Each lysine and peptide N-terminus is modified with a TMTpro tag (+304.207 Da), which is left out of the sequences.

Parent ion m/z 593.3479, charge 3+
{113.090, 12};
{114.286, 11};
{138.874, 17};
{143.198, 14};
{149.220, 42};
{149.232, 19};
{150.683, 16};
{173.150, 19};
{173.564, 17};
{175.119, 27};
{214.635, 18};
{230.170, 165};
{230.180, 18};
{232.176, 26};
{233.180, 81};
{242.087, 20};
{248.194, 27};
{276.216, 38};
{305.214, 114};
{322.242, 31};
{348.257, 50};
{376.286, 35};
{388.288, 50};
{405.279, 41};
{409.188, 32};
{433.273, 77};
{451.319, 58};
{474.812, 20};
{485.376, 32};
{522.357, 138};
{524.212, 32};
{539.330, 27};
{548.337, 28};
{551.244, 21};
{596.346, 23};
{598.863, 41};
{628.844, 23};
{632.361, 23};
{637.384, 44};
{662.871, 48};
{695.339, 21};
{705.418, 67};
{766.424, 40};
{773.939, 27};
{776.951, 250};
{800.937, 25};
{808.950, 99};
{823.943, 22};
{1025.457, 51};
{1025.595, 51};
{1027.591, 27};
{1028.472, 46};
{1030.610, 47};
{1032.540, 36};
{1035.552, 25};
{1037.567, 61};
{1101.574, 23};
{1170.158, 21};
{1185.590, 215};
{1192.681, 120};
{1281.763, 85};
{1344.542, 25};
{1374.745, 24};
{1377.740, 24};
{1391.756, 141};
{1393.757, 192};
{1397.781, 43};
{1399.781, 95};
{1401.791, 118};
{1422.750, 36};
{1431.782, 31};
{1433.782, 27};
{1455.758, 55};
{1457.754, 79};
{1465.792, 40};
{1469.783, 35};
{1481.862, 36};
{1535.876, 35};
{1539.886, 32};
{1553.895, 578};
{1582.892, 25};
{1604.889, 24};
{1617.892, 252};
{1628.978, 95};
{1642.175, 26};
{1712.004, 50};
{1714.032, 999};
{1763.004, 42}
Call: QM[Oxidation]KEDAK
Probability: 90%
PTMs: oxidation on M2 | Formula: C58[13C]21H135N13[15N]6O23S | Calculated mass: 1777.0226 Da | Precursor error: -0.4 ppm | Bond coverage: 5 of 6 | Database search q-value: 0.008 | From protein: Troponin C, skeletal muscle (Tnnc2, P20801) | Location: 83-89 | Organism: Mus musculus | Observed mass: 1777.022 Da
Labelled peaks:
305.21  whole tag
405.28  a1+
433.27  b1+
451.32  y1+
522.36  y2+
628.84  b5++
637.38  y3+
766.42  y4+
1192.68  b5-CH4SO+
1281.76  y6-CH4SO+

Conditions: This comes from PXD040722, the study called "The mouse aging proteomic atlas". Source organism: Mus musculus. The sample: strain: C57BL/6J; genotype: wild type; mixed in run: ages 6, 15, 24 and 30 months. The enzyme used for digestion was trypsin. The peptides were measured on Orbitrap Fusion Lumos.